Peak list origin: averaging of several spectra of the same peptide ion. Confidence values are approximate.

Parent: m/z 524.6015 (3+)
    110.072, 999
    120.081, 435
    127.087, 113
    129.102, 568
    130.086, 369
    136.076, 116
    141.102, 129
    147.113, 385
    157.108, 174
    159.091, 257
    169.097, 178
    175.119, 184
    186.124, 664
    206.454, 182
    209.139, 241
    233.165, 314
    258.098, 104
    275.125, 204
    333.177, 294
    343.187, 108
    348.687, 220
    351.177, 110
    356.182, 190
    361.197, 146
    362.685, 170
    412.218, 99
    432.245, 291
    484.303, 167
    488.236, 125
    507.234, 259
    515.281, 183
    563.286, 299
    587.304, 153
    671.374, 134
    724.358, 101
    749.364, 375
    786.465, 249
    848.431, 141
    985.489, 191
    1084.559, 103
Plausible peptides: {"NVHHVHVWMVGEK": 0.99}
Mods: none | Formula: C71H106N22O17S | Intensity explained: 61% | Bonds covered: 9 of 12 | From protein: Zinc transporter ZitB (zitB, P75757) | Position in protein: 238-250 | Taxon: Escherichia coli
Marked peaks:
| m/z | ion |
|---|---|
| 110.072 | immonium H |
| 129.102 | y_1-H2O |
| 130.086 | y_1-NH3 |
| 147.113 | y_1 |
| 159.091 | immonium W |
| 186.124 | a_2 |
| 275.125 | internal HH |
| 333.177 | y_3 |
| 351.177 | b_3 |
| 362.685 | b_6(2+) |
| 412.218 | b_7(2+) |
| 432.245 | y_4 |
| 488.236 | b_4 |
| 563.286 | y_5 |
| 587.304 | b_5 |
| 724.358 | b_6 |
| 749.364 | y_6 |
| 848.431 | y_7 |
| 985.489 | y_8 |
| 1084.559 | y_9 |

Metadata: The origin of the sample is Escherichia coli. Frag. method: HCD.